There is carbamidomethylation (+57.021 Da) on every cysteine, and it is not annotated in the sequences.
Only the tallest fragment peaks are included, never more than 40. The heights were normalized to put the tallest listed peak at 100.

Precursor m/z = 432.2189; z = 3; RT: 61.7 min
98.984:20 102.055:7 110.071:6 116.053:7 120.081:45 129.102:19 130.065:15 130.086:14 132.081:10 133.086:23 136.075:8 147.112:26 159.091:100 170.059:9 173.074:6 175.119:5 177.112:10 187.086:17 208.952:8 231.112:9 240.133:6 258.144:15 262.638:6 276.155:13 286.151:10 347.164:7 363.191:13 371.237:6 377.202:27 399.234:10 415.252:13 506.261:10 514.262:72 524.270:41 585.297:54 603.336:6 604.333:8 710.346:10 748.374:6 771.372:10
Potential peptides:
1. REIDAWFTEK, probability 0.99
Precursor mass error: -0.4 ppm
From protein: Zinc fingers and homeoboxes protein 1 (ZHX1, Q9UKY1)
Protein's organism: Homo sapiens
Residues the ladder does not order: R1-E2
Peak identities: {"147.112": "y1 +K", "276.155": "y2 +E", "377.202": "y3 +T", "524.270": "y4 +F", "262.638": "y4++", "710.346": "y5 +W", "286.151": "b2 +RE", "399.234": "b3 +I", "514.262": "b4 +D", "585.297": "b5 +A", "771.372": "b6 +W", "129.102": "y1-H2O", "130.086": "y1-NH3", "258.144": "y2-H2O", "506.261": "y4-H2O", "347.164": "y5-NH3++", "371.237": "a3", "102.055": "immonium E", "120.081": "immonium F", "159.091": "immonium W"}

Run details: Species of origin: Homo sapiens. The sample: strain: K562; treatment: none (nuclear proteome); extract: nuclear extract, FASP digest; method: label-free, SAX fractionation; fraction: SAX pH 4. Digestion enzyme: trypsin. MS/MS fragmentation: HCD.